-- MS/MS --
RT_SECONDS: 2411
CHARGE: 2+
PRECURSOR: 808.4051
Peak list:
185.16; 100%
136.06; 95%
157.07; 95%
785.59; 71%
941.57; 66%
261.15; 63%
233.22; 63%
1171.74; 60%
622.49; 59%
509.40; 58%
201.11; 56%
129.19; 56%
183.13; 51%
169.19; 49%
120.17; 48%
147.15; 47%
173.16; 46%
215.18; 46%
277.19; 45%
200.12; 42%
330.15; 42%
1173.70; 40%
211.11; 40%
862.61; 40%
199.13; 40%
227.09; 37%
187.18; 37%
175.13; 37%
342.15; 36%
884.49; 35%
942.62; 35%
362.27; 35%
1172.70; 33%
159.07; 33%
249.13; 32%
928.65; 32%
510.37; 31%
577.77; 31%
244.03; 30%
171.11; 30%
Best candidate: ALMETEGVYINFTK - confident, 99%
Mods: none
Molecular formula: C73H114N16O23S
Precursor error: -0.4 ppm
Share of listed intensity explained: 45%
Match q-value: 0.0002
Residues whose order the peaks leave open: A1-L2, M3-E4, T5-E6, N11-T13
Assignments: 185.16: b2, 136.06: Y immonium, 157.07: a2, 785.59: y6, 941.57: y8, 1171.74: y10, 622.49: y5, 509.40: y4, 129.19: y1-H2O, 120.17: F immonium, 147.15: y1, 884.49: y7, 942.62: y8 iso1, 1172.70: y10 iso1

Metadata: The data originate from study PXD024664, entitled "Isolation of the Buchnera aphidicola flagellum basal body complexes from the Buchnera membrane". Species sampled: Buchnera aphidicola str. APS (Acyrthosiphon pisum). Sample details: strain: APS (symbiont of Acyrthosiphon pisum); material: Buchnera cells isolated from pea aphids; host: Acyrthosiphon pisum line LSR1, 4th instar. Digest: trypsin. Data were collected on Orbitrap Fusion. Fragment m/z values are accurate only to about 0.5.